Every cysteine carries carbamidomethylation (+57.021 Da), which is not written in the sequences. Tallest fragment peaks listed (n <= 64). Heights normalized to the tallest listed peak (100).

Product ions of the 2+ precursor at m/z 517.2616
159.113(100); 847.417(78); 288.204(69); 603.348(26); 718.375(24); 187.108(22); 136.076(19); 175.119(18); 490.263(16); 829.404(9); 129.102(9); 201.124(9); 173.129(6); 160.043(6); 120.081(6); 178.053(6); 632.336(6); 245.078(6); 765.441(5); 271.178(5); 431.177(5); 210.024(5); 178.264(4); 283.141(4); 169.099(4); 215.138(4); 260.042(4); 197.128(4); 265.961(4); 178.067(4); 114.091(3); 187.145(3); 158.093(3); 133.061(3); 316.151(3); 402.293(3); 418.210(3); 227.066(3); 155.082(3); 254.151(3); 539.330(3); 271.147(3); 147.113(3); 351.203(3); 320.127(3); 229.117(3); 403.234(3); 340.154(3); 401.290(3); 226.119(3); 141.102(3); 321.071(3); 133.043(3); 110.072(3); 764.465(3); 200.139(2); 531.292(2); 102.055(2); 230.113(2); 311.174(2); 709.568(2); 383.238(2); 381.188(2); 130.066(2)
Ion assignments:
175.119,y1 +R
288.204,y2 +I
403.234,y3 +D
490.263,y4 +S
603.348,y5 +I
718.375,y6 +D
847.417,y7 +E
187.108,b2 +SV
316.151,b3 +E
431.177,b4 +D
158.093,y1-NH3
271.178,y2-NH3
829.404,y7-H2O
169.099,b2-H2O
159.113,a2
173.129,int. IS-CO
201.124,int. IS
227.066,int. ED-H2O
229.117,int. VE
245.078,int. ED
102.055,immonium E
Likeliest peptide: SVEDISDIR
Confidence in the match: 99%
Competing matches: nothing close
PTMs: none | Calculated mass: 1032.5088 Da | Error: -0.1 ppm | Intensity explained: 71% | Bond coverage: 7 of 8 | Protein: Ribosomal RNA small subunit methyltransferase NEP1 (Emg1, O35130) | Specificity: one end was not made by the enzyme | Stretches of unproven order: S1-V2

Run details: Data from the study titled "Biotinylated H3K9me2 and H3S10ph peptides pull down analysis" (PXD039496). Organism of origin: Mus musculus. Experimental condition: strain: EGFP-SSC cell line; material: spermatogonial stem cell lysate; treatment: H3K9me2 peptide bait; time: 48 h differentiation co-culture; extract: biotin-streptavidin peptide pull-down, on-bead digest. Digest: trypsin. Mass spectrometer used: Orbitrap Fusion Lumos. Peaks come from MaxQuant's processed lists, in which most multiply charged fragments are given as 1+.